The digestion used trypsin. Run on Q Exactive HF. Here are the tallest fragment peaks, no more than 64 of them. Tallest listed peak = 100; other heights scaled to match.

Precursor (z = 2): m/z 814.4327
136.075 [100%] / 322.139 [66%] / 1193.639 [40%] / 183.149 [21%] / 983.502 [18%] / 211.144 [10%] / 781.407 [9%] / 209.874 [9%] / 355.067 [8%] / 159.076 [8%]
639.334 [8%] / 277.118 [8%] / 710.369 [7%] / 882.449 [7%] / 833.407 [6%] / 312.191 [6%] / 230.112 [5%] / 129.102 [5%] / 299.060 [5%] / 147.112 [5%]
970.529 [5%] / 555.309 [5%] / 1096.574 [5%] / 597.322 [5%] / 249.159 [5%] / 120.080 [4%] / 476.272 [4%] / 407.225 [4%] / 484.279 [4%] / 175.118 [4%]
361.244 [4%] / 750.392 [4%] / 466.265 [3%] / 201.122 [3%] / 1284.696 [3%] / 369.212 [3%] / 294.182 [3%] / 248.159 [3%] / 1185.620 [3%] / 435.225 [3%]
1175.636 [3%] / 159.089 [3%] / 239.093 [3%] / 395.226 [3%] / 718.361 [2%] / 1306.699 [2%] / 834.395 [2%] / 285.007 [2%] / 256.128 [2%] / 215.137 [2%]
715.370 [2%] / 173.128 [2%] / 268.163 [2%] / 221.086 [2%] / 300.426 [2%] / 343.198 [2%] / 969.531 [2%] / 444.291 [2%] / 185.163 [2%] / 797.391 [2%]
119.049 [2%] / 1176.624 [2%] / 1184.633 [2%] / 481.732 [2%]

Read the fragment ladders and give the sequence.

The precursor, m/z 814.4327 with charge state 2+, has neutral mass 1626.851 Da.

In the y series, reading runs from the C-terminus and begins at water plus a proton (19.018):
y1 147.112: +128.094 = K
y2 248.159: +101.047 = T
y3 361.244: +113.085 = L/I
y4 476.272: +115.028 = D
y5 639.334: +163.062 = Y
y6 710.369: +71.035 = A
y7 781.407: +71.038 = A
y8 882.449: +101.042 = T
y9 983.502: +101.053 = T
y10 1096.574: +113.072 = L/I
y11 1193.639: +97.065 = P
Spacing between the final y ion and MH+: 434.22 = residues not identified by this step

b series, N-terminal end first, starting from the mass of a proton (1.007):
b2 159.076: +158.069 = tentatively A + S, or G + T, order unknown
b3 322.139: +163.063 = Y
b4 435.225: +113.086 = L/I

Combined: [158.069 Da]YLPLTTAAYDLTK. These steps give only the mass of each gap. Read L as L or I.

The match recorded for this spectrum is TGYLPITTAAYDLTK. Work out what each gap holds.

158.069 Da is TG, whose residues add up to 158.069.
Whole peptide: calculated 1626.850 Da, measured 1626.851.

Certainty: secure, 99%
Explained peaks: y1 = 147.112; y2 = 248.159; y3 = 361.244; y4 = 476.272; y5 = 639.334; y6 = 710.369; y7 = 781.407; y8 = 882.449; y9 = 983.502; y10 = 1096.574; y11 = 1193.639; y11++ = 597.322; b2 = 159.076; b3 = 322.139; b4 = 435.225; y1-H2O = 129.102; y11-H2O = 1175.636; y11-NH3 = 1176.624; a4 = 407.225; int LP-CO = 183.149; int LP = 211.144; int IT = 215.137; int PIT-H2O = 294.182; int PIT = 312.191; int PITTA = 484.279; int PITTAA = 555.309; immonium Y = 136.075